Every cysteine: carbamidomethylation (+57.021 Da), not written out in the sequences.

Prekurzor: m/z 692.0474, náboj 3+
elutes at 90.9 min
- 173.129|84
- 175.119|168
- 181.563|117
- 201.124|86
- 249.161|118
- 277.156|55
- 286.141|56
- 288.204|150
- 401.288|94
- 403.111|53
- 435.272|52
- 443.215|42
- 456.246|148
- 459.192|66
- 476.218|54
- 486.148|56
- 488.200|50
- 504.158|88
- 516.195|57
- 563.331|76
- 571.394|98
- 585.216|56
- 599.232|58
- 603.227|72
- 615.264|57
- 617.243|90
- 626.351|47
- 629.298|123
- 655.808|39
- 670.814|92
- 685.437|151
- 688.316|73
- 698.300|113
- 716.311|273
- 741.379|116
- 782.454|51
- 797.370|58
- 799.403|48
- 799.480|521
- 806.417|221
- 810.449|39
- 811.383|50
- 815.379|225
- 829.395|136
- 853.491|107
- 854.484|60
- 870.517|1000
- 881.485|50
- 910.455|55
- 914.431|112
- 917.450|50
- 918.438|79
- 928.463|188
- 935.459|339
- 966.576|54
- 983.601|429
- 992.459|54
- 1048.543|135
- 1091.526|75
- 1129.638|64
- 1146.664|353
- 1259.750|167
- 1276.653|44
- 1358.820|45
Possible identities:
1. VTGDDDIVLYIANNK[Acetyl]ILR, 99%
Modified residues: acetylation on K15 | Precursor error: +4.7 ppm | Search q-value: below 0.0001 | Protein match: L-2-aminoadipate reductase (LYS2, P07702) | Protein's organism: Saccharomyces cerevisiae
Ion assignments: 173.129 a2 | 175.119 y1 | 201.124 b2 | 249.161 int(LY-28) | 277.156 int(LY) | 288.204 y2 | 401.288 y3 | 403.111 int(GDDD) | 443.215 int(DDIV) | 488.200 b5 | 571.394 y4 | 585.216 b6-18 | 603.227 b6 | 685.437 y5 | 688.316 a7 | 698.300 b7-18 | 716.311 b7 | 782.454 y6-17 | 797.370 b8-18 | 799.480 y6 | 815.379 b8 | 853.491 y7-17 | 870.517 y7 | 910.455 b9-18 | 928.463 b9 | 966.576 y8-17 | 983.601 y8 | 1091.526 b10 | 1129.638 y9-17 | 1146.664 y9 | 1259.750 y10 | 1358.820 y11

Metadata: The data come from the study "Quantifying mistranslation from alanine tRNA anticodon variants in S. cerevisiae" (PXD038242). Derived from Saccharomyces cerevisiae. Sample details: material: cells; medium: medium lacking leucine and uracil. Digestion: trypsin. Acquisition details: instrument Orbitrap Eclipse, fragmentation HCD.